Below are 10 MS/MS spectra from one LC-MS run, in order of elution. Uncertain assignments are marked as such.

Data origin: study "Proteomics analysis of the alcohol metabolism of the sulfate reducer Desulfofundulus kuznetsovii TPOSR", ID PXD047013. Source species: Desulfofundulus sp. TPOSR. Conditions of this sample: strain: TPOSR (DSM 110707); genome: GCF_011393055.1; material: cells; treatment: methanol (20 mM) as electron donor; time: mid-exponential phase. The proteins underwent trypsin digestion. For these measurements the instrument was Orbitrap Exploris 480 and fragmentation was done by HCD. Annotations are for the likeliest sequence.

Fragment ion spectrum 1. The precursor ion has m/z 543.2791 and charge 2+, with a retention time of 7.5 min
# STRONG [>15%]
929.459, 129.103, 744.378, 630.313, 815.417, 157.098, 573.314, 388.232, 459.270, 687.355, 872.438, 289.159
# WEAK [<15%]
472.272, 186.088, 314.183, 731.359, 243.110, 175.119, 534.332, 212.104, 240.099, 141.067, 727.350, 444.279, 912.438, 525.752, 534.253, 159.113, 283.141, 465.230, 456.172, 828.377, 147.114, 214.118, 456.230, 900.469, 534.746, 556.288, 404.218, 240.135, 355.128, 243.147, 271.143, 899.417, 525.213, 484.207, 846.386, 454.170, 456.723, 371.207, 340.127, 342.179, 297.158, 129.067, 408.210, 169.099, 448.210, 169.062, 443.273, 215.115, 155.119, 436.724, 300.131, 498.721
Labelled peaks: {"175.119": "y1", "289.159": "y2", "388.232": "y3", "459.270": "y4", "573.314": "y5", "687.355": "y6", "744.378": "y7", "815.417": "y8", "408.210": "y8²⁺", "872.438": "y9", "436.724": "y9²⁺", "929.459": "y10", "465.230": "y10²⁺", "157.098": "b2", "214.118": "b3", "271.143": "b4", "342.179": "b5", "371.207": "y3-NH3", "556.288": "y5-NH3", "727.350": "y7-NH3", "912.438": "y10-NH3", "456.723": "y10-NH3²⁺", "129.103": "a2", "243.147": "a4", "314.183": "a5", "129.067": "int GA", "186.088": "int NA", "243.110": "int AGN", "300.131": "int NNA"}
Best match: GVGGAGNNAVNR
P(correct): 0.99
Other candidates: none found
Error: +5.8 ppm
Matched intensity: 71%

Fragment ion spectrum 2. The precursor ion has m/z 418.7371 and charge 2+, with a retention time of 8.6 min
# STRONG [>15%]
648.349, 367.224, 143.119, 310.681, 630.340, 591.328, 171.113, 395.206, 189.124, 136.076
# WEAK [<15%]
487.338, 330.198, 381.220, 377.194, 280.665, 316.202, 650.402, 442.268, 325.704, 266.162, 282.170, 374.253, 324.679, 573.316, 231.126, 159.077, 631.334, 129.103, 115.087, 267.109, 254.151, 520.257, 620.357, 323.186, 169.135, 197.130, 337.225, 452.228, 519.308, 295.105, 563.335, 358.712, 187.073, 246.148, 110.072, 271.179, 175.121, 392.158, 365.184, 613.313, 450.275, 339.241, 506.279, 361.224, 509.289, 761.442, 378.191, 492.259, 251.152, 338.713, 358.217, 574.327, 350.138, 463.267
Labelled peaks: {"189.124": "y2", "246.148": "y3", "442.268": "y5", "266.162": "b2", "395.206": "b3", "492.259": "b4", "591.328": "b5", "648.349": "b6", "324.679": "b6²⁺", "381.220": "b7²⁺", "171.113": "y2-H2O", "377.194": "b3-H2O", "573.316": "b5-H2O", "630.340": "b6-H2O", "563.335": "a5", "620.357": "a6", "254.151": "int PVG", "110.072": "immonium H"}
Best match: KHEPVGIG
P(correct): 0.99
Other candidates: none found
Error: +5.3 ppm
Matched intensity: 45%

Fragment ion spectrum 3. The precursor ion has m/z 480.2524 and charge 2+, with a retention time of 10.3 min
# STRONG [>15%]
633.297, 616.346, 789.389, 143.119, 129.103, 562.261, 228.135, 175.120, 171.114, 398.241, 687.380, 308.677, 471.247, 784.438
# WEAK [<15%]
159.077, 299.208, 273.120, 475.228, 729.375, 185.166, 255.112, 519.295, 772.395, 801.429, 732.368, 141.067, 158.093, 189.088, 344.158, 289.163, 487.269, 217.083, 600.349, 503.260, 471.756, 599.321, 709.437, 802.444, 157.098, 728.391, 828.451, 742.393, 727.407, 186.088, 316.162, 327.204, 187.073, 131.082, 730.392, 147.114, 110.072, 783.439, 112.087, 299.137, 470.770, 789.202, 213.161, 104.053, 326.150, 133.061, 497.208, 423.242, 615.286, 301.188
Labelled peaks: {"175.120": "y1", "289.163": "y2", "475.228": "y4", "562.261": "y5", "633.297": "y6", "732.368": "y7", "789.389": "y8", "171.114": "b2", "228.135": "b3", "327.204": "b4", "398.241": "b5", "158.093": "y1-NH3", "273.120": "y5-NH3²⁺", "615.286": "y6-H2O", "143.119": "a2", "299.208": "a4", "471.247": "precursor-H2O²⁺", "129.103": "int GV-CO", "131.082": "int AS-CO", "141.067": "int AS-H2O", "157.098": "int GV", "159.077": "int AS", "187.073": "int GE", "112.087": "immonium R-NH3"}
Best match: GIGVASGENR
P(correct): 0.99
Other candidates: none found
Error: +7.3 ppm
Matched intensity: 61%

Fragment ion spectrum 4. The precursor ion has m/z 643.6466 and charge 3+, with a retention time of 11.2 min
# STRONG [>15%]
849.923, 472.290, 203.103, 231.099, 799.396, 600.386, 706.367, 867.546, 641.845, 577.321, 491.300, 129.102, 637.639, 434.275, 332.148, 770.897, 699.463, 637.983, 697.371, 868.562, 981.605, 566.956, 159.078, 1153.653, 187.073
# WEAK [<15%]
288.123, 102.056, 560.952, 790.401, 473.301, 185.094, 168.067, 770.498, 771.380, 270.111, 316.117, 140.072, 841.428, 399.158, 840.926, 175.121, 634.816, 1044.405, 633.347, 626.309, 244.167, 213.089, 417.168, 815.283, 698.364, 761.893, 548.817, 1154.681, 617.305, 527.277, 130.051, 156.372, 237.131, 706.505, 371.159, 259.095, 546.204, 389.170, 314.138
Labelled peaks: {"175.121": "y1", "472.290": "y4", "600.386": "y5", "699.463": "y6", "770.498": "y7", "867.546": "y8", "434.275": "y8²⁺", "981.605": "y9", "491.300": "y9²⁺", "548.817": "y10²⁺", "1153.653": "y11", "577.321": "y11²⁺", "641.845": "y12²⁺", "706.367": "y13²⁺", "770.897": "y14²⁺", "799.396": "y15²⁺", "849.923": "y16²⁺", "231.099": "b2", "332.148": "b3", "389.170": "b4", "697.371": "y13-H2O²⁺", "761.893": "y14-H2O²⁺", "790.401": "y15-H2O²⁺", "840.926": "y16-H2O²⁺", "213.089": "b2-H2O", "314.138": "b3-H2O", "371.159": "b4-H2O", "203.103": "a2", "637.639": "precursor-H2O³⁺", "637.983": "precursor-NH3³⁺", "159.078": "int TG", "187.073": "int GE", "259.095": "int EE", "270.111": "int ETG-H2O", "288.123": "int ETG", "316.117": "int GEE", "102.056": "immonium E", "841.428": "y16-H2O²⁺ 13C"}
Best match: TETGEEEGDNPAVKPVTR
P(correct): 0.99
Other candidates: none found
Error: +2.9 ppm
Matched intensity: 82%

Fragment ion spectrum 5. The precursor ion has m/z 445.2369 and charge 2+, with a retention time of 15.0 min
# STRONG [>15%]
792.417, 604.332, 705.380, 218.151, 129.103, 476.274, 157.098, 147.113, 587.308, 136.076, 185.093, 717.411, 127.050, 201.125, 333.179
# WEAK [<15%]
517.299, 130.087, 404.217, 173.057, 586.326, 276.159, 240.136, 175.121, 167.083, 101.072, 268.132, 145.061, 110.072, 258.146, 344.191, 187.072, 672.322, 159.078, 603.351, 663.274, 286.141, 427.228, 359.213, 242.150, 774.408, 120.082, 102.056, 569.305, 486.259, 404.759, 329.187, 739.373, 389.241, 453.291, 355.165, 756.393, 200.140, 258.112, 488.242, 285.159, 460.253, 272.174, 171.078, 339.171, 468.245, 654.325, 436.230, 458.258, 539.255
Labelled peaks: {"147.113": "y1", "218.151": "y2", "333.179": "y3", "404.217": "y4", "517.299": "y5", "604.332": "y6", "705.380": "y7", "792.417": "y8", "185.093": "b2", "286.141": "b3", "486.259": "b5", "672.322": "b7", "129.103": "y1-H2O", "130.087": "y1-NH3", "200.140": "y2-H2O", "201.125": "y2-NH3", "586.326": "y6-H2O", "587.308": "y6-NH3", "344.191": "y7-H2O²⁺", "774.408": "y8-H2O", "167.083": "b2-H2O", "268.132": "b3-H2O", "355.165": "b4-H2O", "468.245": "b5-H2O", "157.098": "a2", "258.146": "a3", "436.230": "precursor-H2O²⁺", "159.078": "int AD-CO", "187.072": "int AD"}
Best match: PSTSLADAK
P(correct): 0.99
Other candidates: none found
Error: +4.5 ppm
Matched intensity: 66%

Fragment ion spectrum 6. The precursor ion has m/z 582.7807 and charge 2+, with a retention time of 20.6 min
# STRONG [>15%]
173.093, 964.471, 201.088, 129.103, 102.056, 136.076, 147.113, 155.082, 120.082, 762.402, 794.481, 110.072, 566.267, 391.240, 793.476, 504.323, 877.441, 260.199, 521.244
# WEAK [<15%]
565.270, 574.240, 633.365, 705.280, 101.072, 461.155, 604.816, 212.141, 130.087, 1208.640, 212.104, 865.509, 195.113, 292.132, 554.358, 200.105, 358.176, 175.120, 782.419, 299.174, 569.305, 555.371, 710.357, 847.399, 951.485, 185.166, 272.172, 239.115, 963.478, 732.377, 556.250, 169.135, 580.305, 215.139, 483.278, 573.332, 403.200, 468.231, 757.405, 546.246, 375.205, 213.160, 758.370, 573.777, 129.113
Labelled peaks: {"147.113": "y1", "260.199": "y2", "391.240": "y3", "504.323": "y4", "633.365": "y5", "762.402": "y6", "877.441": "y7", "964.471": "y8", "201.088": "b2", "129.103": "y1-H2O", "130.087": "y1-NH3", "173.093": "a2", "573.777": "precursor-H2O²⁺", "461.155": "int ESDE", "102.056": "immonium E"}
Best match: AESDEELMIK
P(correct): 0.99
Other candidates: none found
Error: +7.6 ppm
Matched intensity: 49%

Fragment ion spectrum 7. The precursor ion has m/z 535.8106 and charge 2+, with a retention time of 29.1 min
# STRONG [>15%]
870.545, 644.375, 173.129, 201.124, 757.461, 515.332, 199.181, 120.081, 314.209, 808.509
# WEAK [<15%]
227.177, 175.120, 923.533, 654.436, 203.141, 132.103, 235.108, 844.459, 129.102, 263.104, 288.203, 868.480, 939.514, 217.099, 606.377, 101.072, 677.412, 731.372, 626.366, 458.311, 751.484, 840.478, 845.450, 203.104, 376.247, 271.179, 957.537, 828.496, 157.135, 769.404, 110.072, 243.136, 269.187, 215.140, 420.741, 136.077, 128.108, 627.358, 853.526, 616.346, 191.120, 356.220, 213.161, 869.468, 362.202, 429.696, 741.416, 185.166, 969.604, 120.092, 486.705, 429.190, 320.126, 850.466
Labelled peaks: {"132.103": "y1", "203.141": "y2", "654.436": "y6", "751.484": "y7", "376.247": "y7²⁺", "808.509": "y8", "923.533": "y9", "263.104": "b2", "320.126": "b3", "769.404": "b7", "868.480": "b8", "939.514": "b9", "850.466": "b8-H2O", "235.108": "a2", "840.478": "a8", "120.081": "immonium F"}
Best match: FDGPPRVVAL
P(correct): 0.80
Other candidates: none found

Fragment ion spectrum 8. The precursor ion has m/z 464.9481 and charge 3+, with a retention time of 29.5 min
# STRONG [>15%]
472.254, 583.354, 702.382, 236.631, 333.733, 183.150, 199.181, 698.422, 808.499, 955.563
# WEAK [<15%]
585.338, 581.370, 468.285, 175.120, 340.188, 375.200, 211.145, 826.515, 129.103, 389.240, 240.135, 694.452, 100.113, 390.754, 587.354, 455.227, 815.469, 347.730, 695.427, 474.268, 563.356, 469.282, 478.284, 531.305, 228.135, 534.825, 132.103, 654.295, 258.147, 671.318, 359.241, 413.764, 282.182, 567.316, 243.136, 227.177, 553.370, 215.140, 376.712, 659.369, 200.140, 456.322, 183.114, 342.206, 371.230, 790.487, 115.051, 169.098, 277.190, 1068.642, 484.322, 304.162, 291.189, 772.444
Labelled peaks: {"175.120": "y1", "304.162": "y2", "375.200": "y3", "472.254": "y4", "236.631": "y4²⁺", "585.338": "y5", "698.422": "y6", "826.515": "y7", "413.764": "y7²⁺", "955.563": "y8", "478.284": "y8²⁺", "1068.642": "y9", "534.825": "y9²⁺", "583.354": "y10²⁺", "389.240": "y10³⁺", "115.051": "b2", "228.135": "b3", "567.316": "b6", "808.499": "b8", "455.227": "y4-NH3", "469.282": "y8-H2O²⁺", "790.487": "b8-H2O", "200.140": "a3", "169.098": "int PA", "183.150": "int IP-CO", "199.181": "int LI-CO", "211.145": "int IP", "215.140": "int IE-CO", "227.177": "int LI", "240.135": "int EK-H2O", "243.136": "int IE", "258.147": "int EK", "282.182": "int IPA", "340.188": "int PIE", "371.230": "int IEK", "468.285": "int PIEK", "581.370": "int PIEKL", "694.452": "int PIEKLI"}
Best match: GGIPIEKLIPAER
P(correct): 0.99
Other candidates: none found
Error: +6.3 ppm
Matched intensity: 75%

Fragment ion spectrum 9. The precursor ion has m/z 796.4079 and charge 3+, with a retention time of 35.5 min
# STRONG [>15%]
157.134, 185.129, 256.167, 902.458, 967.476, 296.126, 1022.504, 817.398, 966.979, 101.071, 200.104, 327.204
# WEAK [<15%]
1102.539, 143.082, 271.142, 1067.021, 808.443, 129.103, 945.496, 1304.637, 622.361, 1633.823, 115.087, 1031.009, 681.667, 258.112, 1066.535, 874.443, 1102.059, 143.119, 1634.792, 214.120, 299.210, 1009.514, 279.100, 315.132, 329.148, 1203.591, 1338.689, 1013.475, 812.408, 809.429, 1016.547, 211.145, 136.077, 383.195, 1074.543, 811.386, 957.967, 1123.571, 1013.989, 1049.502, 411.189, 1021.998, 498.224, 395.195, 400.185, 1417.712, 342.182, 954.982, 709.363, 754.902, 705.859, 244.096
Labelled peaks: {"296.126": "y2", "395.195": "y3", "622.361": "y5", "808.443": "y6", "945.496": "y7", "1074.543": "y8", "1203.591": "y9", "1304.637": "y10", "1417.712": "y11", "709.363": "y11²⁺", "817.398": "y13²⁺", "902.458": "y15²⁺", "966.979": "y16²⁺", "1031.009": "y17²⁺", "1066.535": "y18²⁺", "1102.059": "y19²⁺", "185.129": "b2", "256.167": "b3", "327.204": "b4", "279.100": "y2-NH3", "957.967": "y16-H2O²⁺", "1021.998": "y17-H2O²⁺", "1022.504": "y17-NH3²⁺", "157.134": "a2", "299.210": "a4", "115.087": "int AA-CO", "143.082": "int AA", "200.104": "int AQ", "214.120": "int VN", "258.112": "int QE", "271.142": "int AAQ", "315.132": "int QEG", "329.148": "int AQE", "400.185": "int AAQE", "101.071": "immonium Q", "136.077": "immonium Y", "967.476": "y16²⁺ 13C"}
Best match: ALAAQEGISELTEEHWKVVNY
P(correct): 0.99
Other candidates: none found
Error: +8.9 ppm
Matched intensity: 76%

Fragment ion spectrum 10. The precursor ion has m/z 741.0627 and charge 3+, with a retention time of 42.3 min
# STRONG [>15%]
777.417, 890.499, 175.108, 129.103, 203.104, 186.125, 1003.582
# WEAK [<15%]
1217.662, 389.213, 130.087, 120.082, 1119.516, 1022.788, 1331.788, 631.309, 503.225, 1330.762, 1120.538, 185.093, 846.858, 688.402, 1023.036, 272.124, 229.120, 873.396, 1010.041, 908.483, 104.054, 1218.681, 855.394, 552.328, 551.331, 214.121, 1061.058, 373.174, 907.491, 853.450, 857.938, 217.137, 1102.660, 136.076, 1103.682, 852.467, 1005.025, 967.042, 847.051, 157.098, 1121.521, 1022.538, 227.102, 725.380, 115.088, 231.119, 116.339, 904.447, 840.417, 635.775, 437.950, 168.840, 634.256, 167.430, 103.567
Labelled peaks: {"777.417": "y6", "389.213": "y6²⁺", "890.499": "y7", "1003.582": "y8", "1102.660": "y9", "1217.662": "y10", "1330.762": "y11", "1010.041": "y18²⁺", "203.104": "b2", "634.256": "b6", "1119.516": "b11", "129.103": "y1-H2O", "130.087": "y1-NH3", "907.491": "y16-NH3²⁺", "185.093": "b2-H2O", "272.124": "b3-H2O", "373.174": "b4-H2O", "873.396": "b9-H2O", "175.108": "a2", "227.102": "int PE", "229.120": "int LD", "631.309": "int PEFEK", "120.082": "immonium F"}
Best match: TTSTQDSGLLDVLIPEFEKK
P(correct): 0.90
Other candidates: none found
Error: +6.2 ppm
Matched intensity: 59%